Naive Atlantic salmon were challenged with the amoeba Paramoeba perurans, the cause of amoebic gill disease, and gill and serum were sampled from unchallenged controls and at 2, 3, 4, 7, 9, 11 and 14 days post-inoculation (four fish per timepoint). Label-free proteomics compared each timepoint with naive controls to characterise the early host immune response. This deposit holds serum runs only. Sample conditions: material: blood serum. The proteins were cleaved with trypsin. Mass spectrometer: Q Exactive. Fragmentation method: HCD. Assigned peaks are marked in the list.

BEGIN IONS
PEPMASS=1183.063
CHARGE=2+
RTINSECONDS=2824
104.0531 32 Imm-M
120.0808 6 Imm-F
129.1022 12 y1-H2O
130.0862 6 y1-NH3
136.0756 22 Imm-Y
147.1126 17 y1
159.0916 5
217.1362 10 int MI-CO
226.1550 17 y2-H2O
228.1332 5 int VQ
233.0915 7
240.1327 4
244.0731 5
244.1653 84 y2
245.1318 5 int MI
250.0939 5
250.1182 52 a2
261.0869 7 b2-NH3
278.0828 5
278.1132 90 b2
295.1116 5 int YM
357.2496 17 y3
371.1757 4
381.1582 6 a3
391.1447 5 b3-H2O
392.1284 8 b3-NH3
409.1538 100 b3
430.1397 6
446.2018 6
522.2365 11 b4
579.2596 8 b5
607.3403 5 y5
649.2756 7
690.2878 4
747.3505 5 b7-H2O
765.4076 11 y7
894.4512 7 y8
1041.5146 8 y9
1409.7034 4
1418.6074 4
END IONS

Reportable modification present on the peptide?
Yes, it is modified: oxidation on M11.

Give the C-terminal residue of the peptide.
K, that is, lysine.

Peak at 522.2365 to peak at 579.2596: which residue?
Observed 57.0231, residue mass 57.0215, matched to glycine (G).

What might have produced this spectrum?
NYMIGSVQGNM[Oxidation]LFEGTSYLPK (prob. 99%)